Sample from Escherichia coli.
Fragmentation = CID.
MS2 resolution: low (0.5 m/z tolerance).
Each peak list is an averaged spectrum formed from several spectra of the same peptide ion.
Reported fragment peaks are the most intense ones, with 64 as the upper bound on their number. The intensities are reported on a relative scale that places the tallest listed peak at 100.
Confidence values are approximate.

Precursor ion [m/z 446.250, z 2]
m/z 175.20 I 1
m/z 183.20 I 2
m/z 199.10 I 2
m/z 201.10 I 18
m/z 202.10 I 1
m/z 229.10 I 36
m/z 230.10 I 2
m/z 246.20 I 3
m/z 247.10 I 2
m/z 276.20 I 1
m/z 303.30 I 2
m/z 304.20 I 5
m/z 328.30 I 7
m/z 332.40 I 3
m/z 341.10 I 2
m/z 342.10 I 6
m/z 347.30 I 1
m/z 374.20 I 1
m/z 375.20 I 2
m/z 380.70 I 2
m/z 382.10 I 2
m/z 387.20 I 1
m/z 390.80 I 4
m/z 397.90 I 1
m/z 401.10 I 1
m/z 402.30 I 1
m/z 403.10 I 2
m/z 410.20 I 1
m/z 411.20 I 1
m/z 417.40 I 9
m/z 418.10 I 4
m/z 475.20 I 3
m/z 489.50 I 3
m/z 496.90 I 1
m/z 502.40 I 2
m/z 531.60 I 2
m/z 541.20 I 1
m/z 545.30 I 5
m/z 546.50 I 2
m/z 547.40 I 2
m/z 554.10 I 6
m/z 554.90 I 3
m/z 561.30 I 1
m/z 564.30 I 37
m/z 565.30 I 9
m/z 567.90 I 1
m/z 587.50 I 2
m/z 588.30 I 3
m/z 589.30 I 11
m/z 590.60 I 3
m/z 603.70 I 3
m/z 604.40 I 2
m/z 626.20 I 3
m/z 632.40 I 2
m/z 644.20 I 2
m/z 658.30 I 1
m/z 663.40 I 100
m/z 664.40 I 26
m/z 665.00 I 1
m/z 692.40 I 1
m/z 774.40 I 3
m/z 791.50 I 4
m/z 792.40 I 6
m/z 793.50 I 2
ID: VEVFLER
Confidence: high
Formula: C41H66N10O12
Matched intensity: 69%
Protein's organism: Escherichia coli
Fragment matches:
- a2, 201.10
- b2, 229.10
- y2, 304.20
- b3, 328.30
- y3, 417.40
- b4, 475.20
- y4-NH3, 547.40
- y4, 564.30
- y4 M+1, 565.30
- b5, 588.30
- y5, 663.40
- y5 M+1, 664.40
- y6-H2O, 774.40
- y6, 792.40
- y6 M+1, 793.50